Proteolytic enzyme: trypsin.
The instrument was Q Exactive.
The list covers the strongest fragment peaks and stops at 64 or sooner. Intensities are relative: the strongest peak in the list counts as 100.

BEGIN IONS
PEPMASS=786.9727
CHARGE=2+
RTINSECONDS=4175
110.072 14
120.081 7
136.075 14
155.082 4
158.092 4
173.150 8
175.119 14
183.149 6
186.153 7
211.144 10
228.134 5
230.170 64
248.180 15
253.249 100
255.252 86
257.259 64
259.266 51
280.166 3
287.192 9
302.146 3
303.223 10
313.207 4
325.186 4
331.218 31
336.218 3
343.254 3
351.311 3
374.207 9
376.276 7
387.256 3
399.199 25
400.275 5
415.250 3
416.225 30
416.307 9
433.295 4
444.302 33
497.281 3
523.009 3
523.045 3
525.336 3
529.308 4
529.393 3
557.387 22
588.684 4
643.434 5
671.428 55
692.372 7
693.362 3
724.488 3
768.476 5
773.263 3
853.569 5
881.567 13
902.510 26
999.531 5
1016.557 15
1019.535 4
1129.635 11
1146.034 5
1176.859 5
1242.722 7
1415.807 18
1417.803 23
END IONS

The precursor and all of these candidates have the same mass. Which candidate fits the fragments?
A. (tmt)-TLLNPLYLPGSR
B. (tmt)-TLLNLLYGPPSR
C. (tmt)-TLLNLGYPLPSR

It's A: (tmt)-TLLNPLYLPGSR. The number of matched b and y ions is 14 for A, 9 for B and 9 for C.

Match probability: 0.99
Marked peaks: 175.12 is y1; 416.23 is y4; 529.31 is y5; 692.37 is y6; 902.51 is y8; 1016.56 is y9; 1129.64 is y10; 1242.72 is y11; 331.22 is b1; 444.30 is b2; 557.39 is b3; 671.43 is b4; 768.48 is b5; 881.57 is b6; 158.09 is y1-NH3; 302.15 is y3-NH3; 399.20 is y4-NH3; 999.53 is y9-NH3; 303.22 is a1; 416.31 is a2; 529.39 is a3; 643.43 is a4; 853.57 is a6; 325.19 is LNP internal; 374.21 is PLY internal; 136.08 is imm. Y; 230.17 is cleaved tag